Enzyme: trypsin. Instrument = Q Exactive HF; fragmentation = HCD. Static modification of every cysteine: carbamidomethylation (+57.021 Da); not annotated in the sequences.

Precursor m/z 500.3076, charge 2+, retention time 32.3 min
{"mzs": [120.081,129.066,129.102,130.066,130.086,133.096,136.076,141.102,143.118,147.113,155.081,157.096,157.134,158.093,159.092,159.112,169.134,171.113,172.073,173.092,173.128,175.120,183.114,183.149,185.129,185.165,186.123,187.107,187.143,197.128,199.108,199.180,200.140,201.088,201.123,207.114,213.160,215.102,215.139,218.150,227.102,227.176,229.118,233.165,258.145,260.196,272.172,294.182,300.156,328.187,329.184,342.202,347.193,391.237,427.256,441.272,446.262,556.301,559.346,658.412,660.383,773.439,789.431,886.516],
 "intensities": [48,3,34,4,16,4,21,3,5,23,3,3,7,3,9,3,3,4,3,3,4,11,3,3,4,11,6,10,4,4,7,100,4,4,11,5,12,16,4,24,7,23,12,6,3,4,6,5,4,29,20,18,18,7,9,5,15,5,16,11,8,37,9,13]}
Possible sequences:
1. LLDVLVEAK	99%
Modified residues: none
Chemical formula: C46H82N10O14
Theoretical neutral mass: 998.6012 Da
Precursor error: -0.5 ppm
Cleavages seen: 7 of 8
Neutral mass: 998.601 Da
Residues the ladder does not order: none
Fragment ions: 199.180 a2, 773.439 y7, 129.102 y1-H2O, 328.187 internal-LDV, 218.150 y2, 147.113 y1, 227.176 b2, 329.184 y3-H2O, 347.193 y3, 342.202 b3, 130.086 y1-NH3, 215.102 internal-DV, 559.346 y5, 446.262 y4, 213.160 internal-VL, 229.118 internal-LD, 658.412 y6, 201.123 y2-NH3, 185.165 internal-VL-CO, 187.107 internal-DV-CO, 427.256 internal-DVLV, 441.272 b4, 200.140 y2-H2O, 300.156 internal-VEA, 201.088 internal-EA, 173.092 internal-EA-CO